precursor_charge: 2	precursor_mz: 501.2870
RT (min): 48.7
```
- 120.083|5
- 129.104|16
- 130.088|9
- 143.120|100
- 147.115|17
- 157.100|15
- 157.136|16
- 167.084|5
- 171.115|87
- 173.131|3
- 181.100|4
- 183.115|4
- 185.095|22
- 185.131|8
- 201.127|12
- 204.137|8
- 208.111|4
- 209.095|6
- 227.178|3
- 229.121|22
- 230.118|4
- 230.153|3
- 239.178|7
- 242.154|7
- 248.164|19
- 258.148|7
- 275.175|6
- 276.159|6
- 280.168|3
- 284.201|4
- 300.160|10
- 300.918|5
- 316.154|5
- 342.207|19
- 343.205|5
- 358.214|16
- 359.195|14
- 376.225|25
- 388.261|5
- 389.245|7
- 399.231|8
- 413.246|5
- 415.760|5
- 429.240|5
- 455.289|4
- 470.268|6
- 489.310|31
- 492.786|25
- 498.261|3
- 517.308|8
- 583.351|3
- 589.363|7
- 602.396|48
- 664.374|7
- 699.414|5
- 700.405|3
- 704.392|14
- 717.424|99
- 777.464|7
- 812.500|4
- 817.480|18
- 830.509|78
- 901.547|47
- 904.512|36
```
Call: PSIDSLLEK (99%)
PTMs: none; Molecular formula: C44H76N10O16; Calculated mass: 1000.5441 Da; Precursor error: +15.3 ppm; Intensity explained: 18%; Bond coverage: 7 of 8; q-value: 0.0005; Residues whose order the peaks leave open: S5-L6
Ion assignments: 129.10 (y1-H2O) | 130.09 (y1-NH3) | 147.12 (y1) | 157.10 (a2) | 167.08 (b2-H2O) | 185.10 (b2) | 258.15 (y2-H2O) | 276.16 (y2) | 280.17 (b3-H2O) | 389.25 (y3) | 589.36 (y5) | 704.39 (y6) | 817.48 (y7) | 904.51 (y8)

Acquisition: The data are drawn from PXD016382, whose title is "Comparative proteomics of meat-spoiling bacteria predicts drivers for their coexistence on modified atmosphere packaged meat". Sample details: material: bacterial cells; medium: meat simulation medium; time: exponential growth phase. Protease: trypsin. Instrument: Q Exactive HF-X (fragmentation by HCD).